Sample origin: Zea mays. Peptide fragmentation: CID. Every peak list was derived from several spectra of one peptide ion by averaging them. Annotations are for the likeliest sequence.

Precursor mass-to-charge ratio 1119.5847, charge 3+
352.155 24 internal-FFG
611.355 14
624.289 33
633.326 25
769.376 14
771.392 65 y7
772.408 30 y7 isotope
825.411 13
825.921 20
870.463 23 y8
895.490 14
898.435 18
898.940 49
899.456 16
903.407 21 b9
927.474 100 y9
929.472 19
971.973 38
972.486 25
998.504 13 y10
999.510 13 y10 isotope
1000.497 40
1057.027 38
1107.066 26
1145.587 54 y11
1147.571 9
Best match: EGTATTVGWSFLWVIFFGLVFAGVGAYAVYK
Reliability: 60%